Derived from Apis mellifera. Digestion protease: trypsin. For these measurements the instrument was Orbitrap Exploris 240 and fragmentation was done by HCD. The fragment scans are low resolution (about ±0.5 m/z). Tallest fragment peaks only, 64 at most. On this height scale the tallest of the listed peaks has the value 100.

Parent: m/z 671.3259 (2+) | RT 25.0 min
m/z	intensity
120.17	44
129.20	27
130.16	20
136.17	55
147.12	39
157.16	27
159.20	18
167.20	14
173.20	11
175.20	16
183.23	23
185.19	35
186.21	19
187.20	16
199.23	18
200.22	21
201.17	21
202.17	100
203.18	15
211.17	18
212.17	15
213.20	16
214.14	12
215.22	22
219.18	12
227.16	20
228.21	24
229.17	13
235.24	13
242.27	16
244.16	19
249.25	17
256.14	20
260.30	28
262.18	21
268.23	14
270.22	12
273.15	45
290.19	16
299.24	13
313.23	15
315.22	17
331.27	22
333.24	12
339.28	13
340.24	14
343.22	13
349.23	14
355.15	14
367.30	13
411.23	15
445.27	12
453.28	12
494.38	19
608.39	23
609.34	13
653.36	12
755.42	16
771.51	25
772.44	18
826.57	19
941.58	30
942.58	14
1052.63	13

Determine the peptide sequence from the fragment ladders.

Since the precursor at m/z 671.3259 has charge 2+, its neutral mass is 1340.637 Da.

y fragments, read from the C-terminus, starting with one water and one proton (19.018):
y1 147.12: +128.10 = K/Q
y2 260.30: +113.18 = L/I
y3 331.27: +70.97 = A
y4 494.38: +163.11 = Y
y5 608.39: +114.01 = N
y6 755.42: +147.03 = F
y7 826.57: +71.15 = A
y8 941.58: +115.01 = D
MH+ exceeds the last y ion by 400.06, corresponding to a gap of unknown composition

The b ions, taken from the N-terminus, build up from a proton (1.007):
b2 202.17: +201.16 = possibly N + S
b3 273.15: +70.98 = A

Between the cleavages of b 273.15 and y 941.58, by the precursor mass: 127.92 = K/Q

These singly charged ions give only part of the sequence: [201.16]A(K/Q)DAFNYAL(K/Q). Read L as L or I.

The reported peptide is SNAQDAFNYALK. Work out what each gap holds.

201.16: SN, 201.075 by calculation
The whole peptide comes to 1340.636 Da, against 1340.637 measured.

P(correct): 0.99
Fragment annotation: 147.12 y1; 260.30 y2; 331.27 y3; 494.38 y4; 608.39 y5; 755.42 y6; 826.57 y7; 941.58 y8; 202.17 b2; 273.15 b3; 129.20 y1-H2O; 242.27 y2-H2O; 185.19 b2-NH3; 256.14 b3-NH3; 120.17 imm(F); 136.17 imm(Y); 942.58 y8 M+1